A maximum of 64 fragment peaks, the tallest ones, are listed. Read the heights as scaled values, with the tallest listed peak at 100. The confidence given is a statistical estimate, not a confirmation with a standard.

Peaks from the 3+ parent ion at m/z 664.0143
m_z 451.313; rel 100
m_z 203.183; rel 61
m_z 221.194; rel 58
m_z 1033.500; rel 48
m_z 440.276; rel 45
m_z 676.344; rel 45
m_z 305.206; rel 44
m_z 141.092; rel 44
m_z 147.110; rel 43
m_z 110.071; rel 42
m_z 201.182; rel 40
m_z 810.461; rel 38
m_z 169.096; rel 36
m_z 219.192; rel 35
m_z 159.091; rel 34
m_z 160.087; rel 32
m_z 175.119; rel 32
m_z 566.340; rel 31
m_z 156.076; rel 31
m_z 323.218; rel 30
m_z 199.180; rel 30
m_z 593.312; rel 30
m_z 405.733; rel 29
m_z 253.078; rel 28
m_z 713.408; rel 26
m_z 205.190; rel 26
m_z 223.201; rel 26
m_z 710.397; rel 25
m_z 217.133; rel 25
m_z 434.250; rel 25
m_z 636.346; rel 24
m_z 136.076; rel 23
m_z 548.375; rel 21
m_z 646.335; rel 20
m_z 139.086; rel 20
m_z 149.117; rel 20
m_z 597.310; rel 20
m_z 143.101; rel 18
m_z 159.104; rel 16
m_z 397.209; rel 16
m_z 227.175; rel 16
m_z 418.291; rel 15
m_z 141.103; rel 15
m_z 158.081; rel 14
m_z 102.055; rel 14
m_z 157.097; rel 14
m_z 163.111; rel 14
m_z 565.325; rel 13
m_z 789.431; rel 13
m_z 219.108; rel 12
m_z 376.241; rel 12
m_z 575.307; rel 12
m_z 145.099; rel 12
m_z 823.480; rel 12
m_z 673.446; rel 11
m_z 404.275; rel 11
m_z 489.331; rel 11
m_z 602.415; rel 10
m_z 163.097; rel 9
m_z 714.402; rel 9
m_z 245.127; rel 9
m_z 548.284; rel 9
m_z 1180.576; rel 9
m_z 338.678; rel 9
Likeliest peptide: (+304.21)-ENQLEDFPFDK(+304.21)
How sure: firm
Precursor error: -4.7 ppm
Source protein: Dipeptidase (C7M84_020850, A0A3R7P503)
Residues: 85-95
Order not shown by the fragments: E5-D6
Marked peaks:
imm(E): 102.055
y4^2+: 405.733
b1: 434.250
y1: 451.313
b2: 548.284
y2: 566.340
b3: 676.344
y3: 713.408
b4: 789.431
y4: 810.461
b6: 1033.500
b7: 1180.576

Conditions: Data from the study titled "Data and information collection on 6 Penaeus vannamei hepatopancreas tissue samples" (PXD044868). Material from Penaeus vannamei was analysed. Sample conditions: material: hepatopancreas; treatment: white spot syndrome virus infection; time: 12 h post infection. Digest: trypsin. Instrument for these spectra: Q Exactive HF.